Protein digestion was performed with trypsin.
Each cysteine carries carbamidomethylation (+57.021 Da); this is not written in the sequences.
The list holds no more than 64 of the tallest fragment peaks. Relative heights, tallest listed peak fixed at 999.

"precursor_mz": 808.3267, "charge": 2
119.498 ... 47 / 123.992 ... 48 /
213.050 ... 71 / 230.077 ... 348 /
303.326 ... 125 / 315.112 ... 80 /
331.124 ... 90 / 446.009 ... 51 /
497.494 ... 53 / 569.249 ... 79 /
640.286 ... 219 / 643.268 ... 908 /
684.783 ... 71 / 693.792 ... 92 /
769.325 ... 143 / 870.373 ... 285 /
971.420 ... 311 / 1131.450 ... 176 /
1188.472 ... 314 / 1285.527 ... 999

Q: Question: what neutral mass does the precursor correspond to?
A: That works out to 1614.639 Da: (m/z − 1.00728) × 2.

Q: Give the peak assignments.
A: y4+ at 569.249 | y5+ at 640.286 | y6+ at 769.325 | y7+ at 870.373 | y8+ at 971.420 | y9+ at 1131.450 | y10+ at 1188.472 | y11+ at 1285.527 | y11++ at 643.268 | y12++ at 693.792 | b2+ at 230.077 | b3+ at 331.124 | y12-H2O++ at 684.783 | b2-NH3+ at 213.050 | int(PGC) at 315.112

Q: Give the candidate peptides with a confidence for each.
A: NDTPGCTTEACSFR - 0.99